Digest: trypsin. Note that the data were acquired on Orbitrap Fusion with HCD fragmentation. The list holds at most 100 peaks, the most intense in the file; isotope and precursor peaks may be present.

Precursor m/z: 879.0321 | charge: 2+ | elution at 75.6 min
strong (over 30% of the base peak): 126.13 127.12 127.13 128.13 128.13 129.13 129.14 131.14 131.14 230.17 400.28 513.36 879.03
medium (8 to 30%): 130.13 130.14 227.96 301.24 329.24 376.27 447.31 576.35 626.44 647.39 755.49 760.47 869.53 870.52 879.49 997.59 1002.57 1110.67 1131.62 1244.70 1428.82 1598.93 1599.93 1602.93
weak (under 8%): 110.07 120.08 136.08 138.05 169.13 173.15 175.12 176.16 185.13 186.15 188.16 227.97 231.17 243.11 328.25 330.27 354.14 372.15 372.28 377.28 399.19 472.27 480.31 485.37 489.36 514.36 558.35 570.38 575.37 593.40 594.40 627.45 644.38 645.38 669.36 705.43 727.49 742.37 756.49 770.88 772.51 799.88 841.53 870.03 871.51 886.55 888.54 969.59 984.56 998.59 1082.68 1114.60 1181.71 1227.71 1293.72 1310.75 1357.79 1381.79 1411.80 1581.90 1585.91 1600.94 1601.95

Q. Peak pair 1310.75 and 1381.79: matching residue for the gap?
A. Observed difference: 71.04. Matching residue: alanine (A). Residue mass: 71.04.

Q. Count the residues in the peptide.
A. Number of residues: 12.

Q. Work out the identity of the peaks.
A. [(126.13, "tag reporter"), (127.12, "tag reporter"), (127.13, "tag reporter"), (128.13, "tag reporter"), (128.13, "tag reporter"), (129.13, "tag reporter"), (129.14, "tag reporter"), (130.13, "tag reporter"), (130.14, "tag reporter"), (131.14, "tag reporter"), (131.14, "tag reporter"), (185.13, "internal AL"), (230.17, "intact tag"), (231.17, "intact tag isotope"), (243.11, "internal NQ"), (301.24, "a1"), (329.24, "b1"), (354.14, "internal ENQ-H2O"), (372.15, "internal ENQ"), (372.28, "a2"), (376.27, "y1"), (377.28, "y1 isotope"), (400.28, "b2"), (447.31, "y2"), (485.37, "a3"), (513.36, "b3"), (514.36, "b3 isotope"), (558.35, "y3-H2O"), (576.35, "y3"), (626.44, "b4"), (627.45, "b4 isotope"), (647.39, "y4"), (727.49, "a5"), (755.49, "b5"), (756.49, "b5 isotope"), (760.47, "y5"), (841.53, "a6"), (869.53, "b6"), (870.52, "precursor-NH3++"), (871.51, "y6-NH3"), (879.03, "precursor++"), (888.54, "y6"), (969.59, "a7"), (997.59, "b7"), (998.59, "b7 isotope"), (1002.57, "y7"), (1082.68, "a8"), (1110.67, "b8"), (1114.60, "y8-NH3"), (1131.62, "y8"), (1181.71, "b9"), (1244.70, "y9"), (1293.72, "b10-NH3"), (1310.75, "b10"), (1357.79, "y10"), (1381.79, "b11"), (1411.80, "y11-NH3"), (1428.82, "y11")]

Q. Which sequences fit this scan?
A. {"[+229.1629]-VALLENQLAQ[+0.9840]AK[+229.1629]": "very strong"}

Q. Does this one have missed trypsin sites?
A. No missed cleavages.

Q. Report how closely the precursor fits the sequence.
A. From the calculated m/z, 879.0323, an error of -0.2 ppm follows.

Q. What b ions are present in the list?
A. b1, b2, b3, b4, b5, b6, b7, b8, b9, b10 and b11.